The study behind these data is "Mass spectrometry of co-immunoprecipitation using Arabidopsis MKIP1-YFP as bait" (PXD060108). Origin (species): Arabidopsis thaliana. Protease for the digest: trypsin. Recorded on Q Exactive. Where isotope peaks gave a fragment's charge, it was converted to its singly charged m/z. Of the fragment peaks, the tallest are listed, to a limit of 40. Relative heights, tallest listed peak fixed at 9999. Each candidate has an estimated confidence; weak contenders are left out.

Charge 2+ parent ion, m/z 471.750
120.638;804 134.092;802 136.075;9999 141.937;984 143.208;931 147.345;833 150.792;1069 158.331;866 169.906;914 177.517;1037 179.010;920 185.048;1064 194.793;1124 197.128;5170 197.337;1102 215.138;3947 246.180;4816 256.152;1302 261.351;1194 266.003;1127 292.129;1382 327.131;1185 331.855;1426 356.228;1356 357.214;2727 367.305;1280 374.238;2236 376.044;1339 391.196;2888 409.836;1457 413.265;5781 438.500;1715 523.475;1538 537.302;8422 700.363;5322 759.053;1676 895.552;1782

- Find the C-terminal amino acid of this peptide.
  Lysine (K)

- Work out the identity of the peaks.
  136.075 = imm(Y), 215.138 = a2, 246.180 = y2, 292.129 = internal YQ, 327.131 = internal YY, 356.228 = y3-H2O, 357.214 = y3-NH3, 374.238 = y3, 391.196 = internal YQV, 537.302 = y4, 700.363 = y5

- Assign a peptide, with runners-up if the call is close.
  EIYYQVK - 95%